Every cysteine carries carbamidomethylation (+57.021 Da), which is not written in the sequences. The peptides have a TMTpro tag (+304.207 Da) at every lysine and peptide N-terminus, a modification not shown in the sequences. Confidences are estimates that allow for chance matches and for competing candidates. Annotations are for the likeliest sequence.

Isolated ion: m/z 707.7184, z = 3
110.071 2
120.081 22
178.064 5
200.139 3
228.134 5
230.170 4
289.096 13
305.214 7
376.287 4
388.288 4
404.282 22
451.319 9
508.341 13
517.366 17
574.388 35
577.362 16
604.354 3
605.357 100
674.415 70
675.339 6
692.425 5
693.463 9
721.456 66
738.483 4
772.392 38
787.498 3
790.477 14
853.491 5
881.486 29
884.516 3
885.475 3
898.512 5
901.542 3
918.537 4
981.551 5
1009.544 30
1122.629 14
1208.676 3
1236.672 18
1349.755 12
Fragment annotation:
mz,ion
674.415,y4-H3PO4
721.456,b4
772.392,y4
574.388,b3
1009.544,b6
881.486,b5
120.081,immonium F
404.282,b1
1236.672,b8
517.366,b2
577.362,y3-H3PO4
1122.629,b7
508.341,y2
289.096,int(CQ)
1349.755,b9
451.319,y1
693.463,a4
305.214,whole tag
675.339,y3
853.491,a5
228.134,int(LN)
981.551,a6
376.287,a1
901.542,y6-H3PO4
787.498,y5-H3PO4
200.139,int(LN-CO)
1208.676,a8
885.475,y5
First choice: VLGFCQLNLPS[+79.9663]GK, 0.99
Mods: phosphorylation on S11
Monoisotopic mass: 2120.1350 Da
Mass error: -0.8 ppm
Bonds covered: 12 of 12
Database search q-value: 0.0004
Observed mass: 2120.133 Da
Residues the ladder does not order: none

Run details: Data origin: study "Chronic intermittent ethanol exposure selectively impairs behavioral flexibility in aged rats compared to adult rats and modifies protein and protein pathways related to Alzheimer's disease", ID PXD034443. The sample was taken from Rattus norvegicus. The sample: material: hippocampus; time: aged (70 weeks old at start); extract: phosphopeptide enrichment; tmt mix: ethanol gavage and water gavage rats; fraction: 4. Proteins were proteolysed with trypsin. Instrument used: Q Exactive HF.